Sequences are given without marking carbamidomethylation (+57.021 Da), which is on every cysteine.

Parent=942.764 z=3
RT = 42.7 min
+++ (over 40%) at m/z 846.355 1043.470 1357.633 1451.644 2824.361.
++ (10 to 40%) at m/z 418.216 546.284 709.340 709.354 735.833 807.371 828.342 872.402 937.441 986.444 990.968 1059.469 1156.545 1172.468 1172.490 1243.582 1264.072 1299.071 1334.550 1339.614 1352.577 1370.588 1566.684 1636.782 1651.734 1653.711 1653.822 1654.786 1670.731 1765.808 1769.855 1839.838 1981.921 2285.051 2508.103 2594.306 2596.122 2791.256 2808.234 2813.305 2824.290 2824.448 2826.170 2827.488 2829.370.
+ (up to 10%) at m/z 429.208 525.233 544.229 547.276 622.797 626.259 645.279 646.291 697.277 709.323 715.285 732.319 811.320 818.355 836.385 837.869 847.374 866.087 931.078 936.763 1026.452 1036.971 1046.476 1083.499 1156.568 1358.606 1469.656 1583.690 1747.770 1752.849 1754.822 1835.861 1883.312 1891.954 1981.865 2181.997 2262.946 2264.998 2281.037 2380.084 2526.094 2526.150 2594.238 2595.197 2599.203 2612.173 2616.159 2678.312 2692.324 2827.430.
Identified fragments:
1043.470	y8
1357.633	y11
1451.644	b15-H2O
846.355	b9
1653.711	b17-NH3
709.340	y5
1670.731	b17
1654.786	y14
828.342	b9-H2O
1172.490	b12
1765.808	b18-H2O
1370.588	b14
1156.545	y9
546.284	y4
1352.577	b14-H2O
986.444	y7
990.968	y17^2
1243.582	y10
872.402	y6
418.216	y3
1636.782	y14-H2O
1339.614	y11-H2O
2508.103	y23-H2O
1566.684	b16-NH3
645.279	b7
715.285	b8-NH3
2526.150	y23
1583.690	b16
732.319	b8
1026.452	y8-NH3
2181.997	y19
2264.998	y20-H2O
2262.946	b22-H2O
429.208	b5
2281.037	b22
936.763	precursor-H2O^3
1469.656	b15
525.233	int PDNPT
2380.084	y21-H2O
544.229	b6
Proposed peptide: SNVGADTSNPDNPTVNSIGNYYQWGR, probability 99%
Chemical formula: C120H176N36O44; Calculated monoisotopic mass: 2825.2641 Da; Share of listed intensity explained: 53%; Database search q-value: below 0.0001; Protein match: Fibrobacter succinogenes major paralogous domain-containing protein (D1632_15985, A0A3M7L8I5); Observed mass: 2825.270 Da; Residues the ladder does not order: S1-V3, G4-A5, P10-N12, P13-T14, W24-R26

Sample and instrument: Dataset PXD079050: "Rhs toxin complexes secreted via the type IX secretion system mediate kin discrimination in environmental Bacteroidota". The specimen is from Chryseobacterium nematophagum. The sample: material: culture supernatant (secreted proteins); genotype: wild type; time: overnight culture; extract: TCA precipitation. The digesting enzyme was trypsin. MS instrument: timsTOF HT.